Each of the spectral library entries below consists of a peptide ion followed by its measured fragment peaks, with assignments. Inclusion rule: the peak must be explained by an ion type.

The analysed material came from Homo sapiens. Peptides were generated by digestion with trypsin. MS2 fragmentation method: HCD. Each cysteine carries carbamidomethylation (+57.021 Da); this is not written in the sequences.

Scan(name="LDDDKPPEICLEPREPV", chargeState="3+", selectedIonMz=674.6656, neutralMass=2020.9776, mz_array=np.array([133.04, 201.12, 215.14, 229.12, 597.34, 718.37, 726.38, 839.46, 897.44, 910.41, 954.95, 999.49, 1435.73]), intensity_array=np.array([0.20, 0.29, 0.19, 0.28, 1.00, 0.57, 0.30, 0.36, 0.15, 0.25, 0.19, 0.30, 0.20]), ion=["immonium C(cam)", "a2", "y2", "b2", "y5", "y12^2", "y6", "y7", "y15^2", "b8", "y16^2", "y8", "y12"])
Conf.: 99%

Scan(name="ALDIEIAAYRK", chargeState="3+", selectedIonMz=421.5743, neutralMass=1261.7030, mz_array=np.array([102.06, 129.10, 130.09, 136.08, 147.11, 157.13, 185.13, 300.15, 358.16, 416.74, 425.74, 466.28, 471.24, 482.28, 537.31, 539.80, 596.35, 608.35, 721.43, 832.47, 850.48]), intensity_array=np.array([0.16, 0.14, 0.09, 0.06, 0.16, 1.00, 0.24, 0.07, 0.34, 0.16, 0.11, 0.11, 0.08, 0.09, 0.30, 0.20, 0.06, 0.79, 0.48, 0.06, 0.43]), ion=["immonium E", "y1-H2O", "y1-NH3", "immonium Y", "y1", "a2", "b2", "b3", "internal DIE", "y7-H2O^2", "y7^2", "y3", "internal LDIE", "y8^2", "y4", "y9^2", "y10^2", "y5", "y6", "y7-H2O", "y7"])
Conf.: 99%

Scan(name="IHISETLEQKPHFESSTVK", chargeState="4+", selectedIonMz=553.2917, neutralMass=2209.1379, mz_array=np.array([101.07, 102.06, 110.07, 120.08, 129.10, 130.09, 147.11, 223.15, 251.15, 364.23, 516.26, 521.30, 525.02, 525.27, 580.31, 635.83, 644.33, 663.35, 681.36, 698.86, 699.86, 708.86, 709.36, 765.40, 797.40, 923.95, 1031.51]), intensity_array=np.array([0.18, 0.40, 0.47, 0.57, 1.00, 0.43, 0.68, 0.19, 0.63, 0.17, 0.17, 0.18, 0.16, 0.17, 0.22, 0.15, 0.11, 0.22, 0.24, 0.17, 0.42, 0.20, 0.22, 0.12, 0.14, 0.12, 0.38]), ion=["immonium Q", "immonium E", "immonium H", "immonium F", "y1-H2O", "y1-NH3", "y1", "a2", "b2", "b3", "y9^2", "y5", "y18^4", "y18^4 M+1", "b5", "y11-NH3^2", "y11^2", "b6-H2O", "b6", "b12-NH3^2", "y12-H2O^2", "y12^2", "y12^2 M+1", "y13^2", "y7", "y16^2", "y9"])
Conf.: 99%

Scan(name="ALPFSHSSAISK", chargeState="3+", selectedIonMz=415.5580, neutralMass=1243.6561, mz_array=np.array([110.07, 120.08, 129.10, 130.09, 131.08, 147.11, 157.13, 159.08, 185.13, 201.12, 216.13, 217.13, 225.10, 234.14, 245.13, 332.16, 347.23, 354.19, 365.20, 408.71, 473.24, 482.25, 521.77, 530.77, 592.33, 729.39, 816.42, 827.40, 963.49]), intensity_array=np.array([0.35, 0.25, 0.57, 0.27, 0.33, 0.43, 1.00, 0.19, 0.25, 0.06, 0.08, 0.41, 0.08, 0.28, 0.14, 0.06, 0.05, 0.25, 0.12, 0.14, 0.06, 0.29, 0.08, 0.44, 0.20, 0.09, 0.25, 0.08, 0.09]), ion=["immonium H", "immonium F", "y1-H2O", "y1-NH3", "internal SA-CO", "y1", "a2", "internal SA", "b2", "y4-NH3^2", "y2-H2O", "internal PF-CO", "internal SH", "y2", "internal PF", "internal PFS", "y3", "y10^3", "y7^2", "y8^2", "y9-H2O^2", "y9^2", "y10-H2O^2", "y10^2", "y6", "y7", "y8", "b8", "y9"])
Conf.: 99%